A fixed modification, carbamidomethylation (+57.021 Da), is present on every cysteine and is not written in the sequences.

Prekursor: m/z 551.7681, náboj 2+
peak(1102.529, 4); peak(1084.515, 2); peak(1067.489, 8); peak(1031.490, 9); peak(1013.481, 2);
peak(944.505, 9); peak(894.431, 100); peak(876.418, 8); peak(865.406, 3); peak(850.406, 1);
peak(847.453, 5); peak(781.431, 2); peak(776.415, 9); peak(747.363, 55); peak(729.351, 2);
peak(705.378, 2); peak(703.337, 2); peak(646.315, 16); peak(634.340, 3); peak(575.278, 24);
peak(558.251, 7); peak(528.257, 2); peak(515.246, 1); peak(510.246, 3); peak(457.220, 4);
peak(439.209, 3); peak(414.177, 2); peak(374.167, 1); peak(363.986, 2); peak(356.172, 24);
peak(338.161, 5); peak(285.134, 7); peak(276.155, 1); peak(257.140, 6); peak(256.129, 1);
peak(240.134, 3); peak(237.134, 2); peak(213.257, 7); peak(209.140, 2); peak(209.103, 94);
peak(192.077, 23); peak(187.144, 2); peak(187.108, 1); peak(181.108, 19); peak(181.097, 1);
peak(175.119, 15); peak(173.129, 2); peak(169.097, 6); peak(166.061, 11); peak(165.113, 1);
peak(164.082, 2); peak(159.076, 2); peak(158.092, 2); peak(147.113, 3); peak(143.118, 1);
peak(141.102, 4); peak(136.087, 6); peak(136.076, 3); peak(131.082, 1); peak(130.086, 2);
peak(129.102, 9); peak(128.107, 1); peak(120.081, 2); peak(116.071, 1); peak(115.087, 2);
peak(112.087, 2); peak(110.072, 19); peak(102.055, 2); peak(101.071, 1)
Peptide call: AHFTAPSSER
Assignment confidence: 99%
Chemical formula: C47H71N15O16 | Precursor mass error: +1.2 ppm | Explained intensity: 76% | Backbone bonds with an ion: 6 of 9 | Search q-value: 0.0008 | Protein match: 60S ribosomal protein L26-1 (LOC104248057, A0A1U7YTL2) | Precursor neutral mass: 1101.522 Da | Order not fixed by the main ion series: P6-E9
Peak identities:
ion	m/z
y1 +R	175.119
y5	575.278
y6 +A	646.315
y7 +T	747.363
y8 +F	894.431
y9 +H	1031.490
b2 +AH	209.103
b3 +F	356.172
b4 +T	457.220
b5 +A	528.257
y1-NH3	158.092
y3-NH3	374.167
y5-NH3	558.251
y7-H2O	729.351
y8-H2O	876.418
y9-H2O	1013.481
b3-H2O	338.161
b4-H2O	439.209
b5-H2O	510.246
a2	181.108
p	1102.529
int. AP-CO	141.102
int. AP	169.097
int. APS	256.129
int. HF-CO	257.140
int. HF	285.134
Imm-E	102.055
Imm-H	110.072
Imm-R-NH3	112.087
Imm-F	120.081

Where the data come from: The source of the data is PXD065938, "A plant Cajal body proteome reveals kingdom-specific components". Species: Nicotiana benthamiana. Sample details: material: leaf; extract: streptavidin-enriched biotinylated proteins; treatment: biotin labelling; method: Q Exactive HF, top7; pooled peak list. The sample was digested using trypsin. Fragment peaks have been charge-reduced to 1+ wherever their charge could be determined.